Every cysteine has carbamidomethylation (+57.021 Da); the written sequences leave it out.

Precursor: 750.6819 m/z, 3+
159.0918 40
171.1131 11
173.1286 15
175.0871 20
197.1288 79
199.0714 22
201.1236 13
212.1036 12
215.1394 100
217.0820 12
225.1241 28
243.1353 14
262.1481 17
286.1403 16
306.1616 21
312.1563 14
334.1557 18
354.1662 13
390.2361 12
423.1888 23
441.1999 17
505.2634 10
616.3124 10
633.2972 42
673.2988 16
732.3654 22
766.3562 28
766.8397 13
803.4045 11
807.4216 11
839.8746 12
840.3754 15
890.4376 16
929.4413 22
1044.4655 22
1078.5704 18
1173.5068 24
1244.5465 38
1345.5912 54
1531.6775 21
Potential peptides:
- EIESLFWTAEDYNFDKDK (99%)
Formula: C103H144N22O35 | Calculated monoisotopic mass: 2249.0164 Da | Precursor mass error: +3.3 ppm | Matched intensity: 61% | Backbone bonds with an ion: 10 of 17 | Observed mass: 2249.024 Da
Ions assigned:
159.0918	imm(W)
173.1286	internal-SL-CO
199.0714	internal-ES-H2O
201.1236	internal-SL
215.1394	a2
217.0820	internal-ES
225.1241	b2-H2O
243.1353	b2
306.1616	internal-FW-CO
334.1557	internal-FW
354.1662	b3-H2O
390.2361	y3
441.1999	b4-H2O
505.2634	y4
673.2988	y11(2+)
839.8746	y13(2+)
840.3754	y13(2+) isotope
929.4413	y7
1044.4655	y8
1173.5068	y9
1244.5465	y10
1345.5912	y11
1531.6775	y12

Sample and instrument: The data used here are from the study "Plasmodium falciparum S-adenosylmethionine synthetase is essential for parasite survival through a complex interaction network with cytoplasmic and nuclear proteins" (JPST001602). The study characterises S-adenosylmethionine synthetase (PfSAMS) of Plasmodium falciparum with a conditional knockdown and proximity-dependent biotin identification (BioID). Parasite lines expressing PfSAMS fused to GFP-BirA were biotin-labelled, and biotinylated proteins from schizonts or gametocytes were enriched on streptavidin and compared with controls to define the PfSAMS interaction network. The digesting enzyme was trypsin. Fragmentation technique: HCD.